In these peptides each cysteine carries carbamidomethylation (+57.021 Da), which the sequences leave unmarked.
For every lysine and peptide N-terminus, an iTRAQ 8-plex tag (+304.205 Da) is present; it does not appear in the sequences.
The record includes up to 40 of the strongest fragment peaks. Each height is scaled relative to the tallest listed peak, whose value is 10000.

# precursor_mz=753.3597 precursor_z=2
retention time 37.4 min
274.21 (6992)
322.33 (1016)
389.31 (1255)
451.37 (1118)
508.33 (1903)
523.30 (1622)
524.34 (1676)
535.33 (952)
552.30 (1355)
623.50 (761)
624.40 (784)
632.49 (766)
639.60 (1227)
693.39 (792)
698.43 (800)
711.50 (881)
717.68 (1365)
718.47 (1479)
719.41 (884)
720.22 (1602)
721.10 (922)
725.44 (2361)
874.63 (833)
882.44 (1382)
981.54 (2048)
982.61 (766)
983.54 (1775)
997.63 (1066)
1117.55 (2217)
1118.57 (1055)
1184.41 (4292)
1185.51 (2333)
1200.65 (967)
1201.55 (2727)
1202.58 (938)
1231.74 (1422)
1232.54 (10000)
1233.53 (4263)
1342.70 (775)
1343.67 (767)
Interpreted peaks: y2 (274.21) | y3 (389.31) | y5 (632.49) | y7 (882.44) | y8 (983.54) | b1 (523.30) | b2 (624.40) | b3 (711.50) | b6 (1117.55) | b7 (1232.54) | b3-H2O (693.39) | b6+i (1118.57) | b7+i (1233.53)
Proposed sequence: W(+31.99)TSYQDDVR (prob. 0.90)
Calculated mass: 1504.7101 Da | Mass error: -3.5 ppm | Explained intensity: 47% | From protein: Spectrin repeat containing nuclear envelope protein 1 (Syne1, A0ABK0LEP2) | Protein positions: 3379-3387 | Observed mass: 1504.705 Da

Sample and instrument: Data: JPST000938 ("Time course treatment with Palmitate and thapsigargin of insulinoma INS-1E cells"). Biological source: Rattus rattus. Sample details: material: INS-1E insulinoma cells; strain: INS-1E. Protein digestion was performed with trypsin. Peptides were fragmented with CID and the spectra were recorded on LTQ Orbitrap Velos. Low-resolution MS/MS; allow 0.5 m/z on fragment masses.